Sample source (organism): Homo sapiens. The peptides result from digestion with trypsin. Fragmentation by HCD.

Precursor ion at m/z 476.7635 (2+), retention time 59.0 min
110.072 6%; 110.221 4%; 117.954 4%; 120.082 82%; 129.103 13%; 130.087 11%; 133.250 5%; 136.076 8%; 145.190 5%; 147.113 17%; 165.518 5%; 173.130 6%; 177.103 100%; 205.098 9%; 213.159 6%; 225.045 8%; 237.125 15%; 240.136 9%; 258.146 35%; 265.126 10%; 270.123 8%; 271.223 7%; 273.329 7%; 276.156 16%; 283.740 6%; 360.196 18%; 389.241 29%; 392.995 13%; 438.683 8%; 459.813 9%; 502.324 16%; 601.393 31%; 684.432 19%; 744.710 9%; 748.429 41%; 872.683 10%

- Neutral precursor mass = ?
  Neutral mass = 2 × (m/z − 1.00728) = 951.512 Da.

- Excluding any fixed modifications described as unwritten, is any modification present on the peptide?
  Yes. Modification list: oxidation on M3.

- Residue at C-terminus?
  Lysine [K].

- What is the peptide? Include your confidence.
  #1 GFM[Oxidation]VLIEK	99%

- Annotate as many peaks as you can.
  120.082  imm F
129.103  y1-H2O
130.087  y1-NH3
147.113  y1
177.103  a2
205.098  b2
213.159  internal VL
258.146  y2-H2O
276.156  y2
360.196  internal M[Oxidation]VL
389.241  y3
502.324  y4
601.393  y5
684.432  y6-CH4SO
748.429  y6

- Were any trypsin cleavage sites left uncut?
  None.